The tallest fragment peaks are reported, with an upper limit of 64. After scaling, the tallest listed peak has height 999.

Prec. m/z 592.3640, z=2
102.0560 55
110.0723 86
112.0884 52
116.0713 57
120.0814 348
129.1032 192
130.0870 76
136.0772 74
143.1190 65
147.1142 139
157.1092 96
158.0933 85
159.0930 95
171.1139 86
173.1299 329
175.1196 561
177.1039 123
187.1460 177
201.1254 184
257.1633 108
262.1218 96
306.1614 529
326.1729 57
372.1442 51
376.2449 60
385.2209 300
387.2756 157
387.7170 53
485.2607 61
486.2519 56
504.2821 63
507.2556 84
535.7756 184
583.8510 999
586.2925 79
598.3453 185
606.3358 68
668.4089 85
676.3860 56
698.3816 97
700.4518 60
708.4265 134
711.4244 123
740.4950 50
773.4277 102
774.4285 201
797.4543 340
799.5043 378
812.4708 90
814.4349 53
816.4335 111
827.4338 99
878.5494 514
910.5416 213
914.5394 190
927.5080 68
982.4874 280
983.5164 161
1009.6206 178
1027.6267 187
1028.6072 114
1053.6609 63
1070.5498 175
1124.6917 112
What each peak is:
m/z 175.12: y1
m/z 387.28: y3
m/z 700.45: y6
m/z 799.50: y7
m/z 914.54: y8
m/z 1027.63: y9
m/z 385.22: b3
m/z 668.41: b6
m/z 797.45: b7
m/z 910.54: b8
m/z 1009.62: b9
m/z 157.11: y1-H2O
m/z 158.09: y1-NH3
m/z 257.16: y2-NH3
m/z 583.85: parent-NH3++
m/z 102.06: imm(E)
m/z 112.09: imm(R-NH3)
Candidate: RLDVLAELVR
Posterior probability: 0.99
Mods: none
Precursor error: +4.2 ppm
Observed mass: 1182.713 Da

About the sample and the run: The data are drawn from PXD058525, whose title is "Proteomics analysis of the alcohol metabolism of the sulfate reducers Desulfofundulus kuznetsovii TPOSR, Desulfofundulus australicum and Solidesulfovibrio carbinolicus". Sample conditions: material: cells; genotype: wild type; treatment: electron donor: methanol; dose: 20 mM; medium: sulfate basal medium with cobalt and vitamin B12; time: mid-exponential phase. The digestion used trypsin. These are HCD spectra acquired on Orbitrap Exploris 480.